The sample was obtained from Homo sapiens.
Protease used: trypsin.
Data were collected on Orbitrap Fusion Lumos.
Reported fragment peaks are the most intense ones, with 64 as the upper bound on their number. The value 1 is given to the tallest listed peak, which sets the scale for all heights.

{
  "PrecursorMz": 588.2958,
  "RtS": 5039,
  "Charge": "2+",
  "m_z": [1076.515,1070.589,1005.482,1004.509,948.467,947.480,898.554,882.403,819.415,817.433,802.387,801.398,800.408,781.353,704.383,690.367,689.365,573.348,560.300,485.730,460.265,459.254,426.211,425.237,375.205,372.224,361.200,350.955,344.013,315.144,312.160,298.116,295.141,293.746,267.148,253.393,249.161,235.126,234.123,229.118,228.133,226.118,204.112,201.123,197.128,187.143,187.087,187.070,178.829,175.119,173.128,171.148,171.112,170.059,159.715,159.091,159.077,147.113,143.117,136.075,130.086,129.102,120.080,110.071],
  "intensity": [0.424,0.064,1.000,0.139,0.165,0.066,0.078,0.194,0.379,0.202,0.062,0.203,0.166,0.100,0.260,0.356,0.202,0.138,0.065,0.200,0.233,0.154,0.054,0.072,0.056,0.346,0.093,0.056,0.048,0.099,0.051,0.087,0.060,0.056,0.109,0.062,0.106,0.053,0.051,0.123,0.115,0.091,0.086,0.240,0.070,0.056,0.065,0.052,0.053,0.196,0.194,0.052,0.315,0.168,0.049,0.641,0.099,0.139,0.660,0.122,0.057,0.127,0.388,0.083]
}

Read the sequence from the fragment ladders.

The 2+ precursor at m/z 588.2958 corresponds to a neutral mass of 1174.577 Da.

y ladder from the C-terminus, baseline water + proton = 19.018:
y1 175.119: +156.101 = R
y2 361.200: +186.081 = W
y3 460.265: +99.065 = V
y4 573.348: +113.083 = L/I
y5 704.383: +131.035 = M
y6 819.415: +115.032 = D
y7 948.467: +129.052 = E
y8 1005.482: +57.015 = G
y9 1076.515: +71.033 = A
From the last y ion to the intact peptide (MH+): 99.07 = V

Stepping through the b ions from the N-terminus, beginning from a proton (1.007):
b2 171.112: +170.105 = a gap (could be A + V, or G + L/I, in either order)
b3 228.133: +57.021 = G

VAGEDMLVWR is the matched peptide, and its calculated mass is 1174.580 Da. The mass differences alone cannot distinguish L from I.

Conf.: secure, 99%
Peak identities:
175.119,y1 +R
361.200,y2 +W
460.265,y3 +V
573.348,y4 +L
704.383,y5 +M
819.415,y6 +D
948.467,y7 +E
1005.482,y8 +G
1076.515,y9 +A
171.112,b2 +VA
228.133,b3 +G
801.398,y6-H2O
802.387,y6-NH3
143.117,a2
159.077,int GE-CO
187.070,int GE
159.091,immonium W